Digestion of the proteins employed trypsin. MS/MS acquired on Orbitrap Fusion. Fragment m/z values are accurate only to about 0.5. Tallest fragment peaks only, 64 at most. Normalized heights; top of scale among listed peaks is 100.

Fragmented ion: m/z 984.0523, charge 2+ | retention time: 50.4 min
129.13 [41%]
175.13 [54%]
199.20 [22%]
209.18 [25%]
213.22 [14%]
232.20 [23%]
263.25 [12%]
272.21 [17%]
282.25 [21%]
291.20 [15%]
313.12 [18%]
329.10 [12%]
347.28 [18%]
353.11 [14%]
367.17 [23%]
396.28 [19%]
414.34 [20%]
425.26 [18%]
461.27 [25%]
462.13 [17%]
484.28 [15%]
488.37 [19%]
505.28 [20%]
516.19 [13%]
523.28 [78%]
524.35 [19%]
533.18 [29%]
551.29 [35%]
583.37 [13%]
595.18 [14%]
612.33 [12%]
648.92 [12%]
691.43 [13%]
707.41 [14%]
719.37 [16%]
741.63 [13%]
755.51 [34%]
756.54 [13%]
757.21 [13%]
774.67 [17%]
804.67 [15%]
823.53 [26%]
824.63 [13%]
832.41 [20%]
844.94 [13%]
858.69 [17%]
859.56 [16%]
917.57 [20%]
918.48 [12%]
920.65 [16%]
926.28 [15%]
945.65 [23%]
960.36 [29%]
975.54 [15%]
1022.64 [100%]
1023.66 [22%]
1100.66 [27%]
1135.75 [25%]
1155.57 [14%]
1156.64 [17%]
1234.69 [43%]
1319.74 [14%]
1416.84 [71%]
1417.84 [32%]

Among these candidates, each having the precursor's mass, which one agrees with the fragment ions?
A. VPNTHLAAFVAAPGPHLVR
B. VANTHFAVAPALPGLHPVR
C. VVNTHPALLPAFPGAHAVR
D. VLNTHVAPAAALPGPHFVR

VVNTHPALLPAFPGAHAVR, labeled C.

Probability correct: 0.99
Ion assignments: 1022.64 y10, 523.28 a5, 1416.84 y14, 175.13 y1, 551.29 b5, 1417.84 y14 isotope, 1135.75 y11, 945.65 b9, 1023.66 y10 isotope, 199.20 b2, 414.34 b4, 832.41 b8, 917.57 a9, 396.28 b4-H2O, 313.12 b3, 719.37 b7, 707.41 y7, 1319.74 y13, 691.43 a7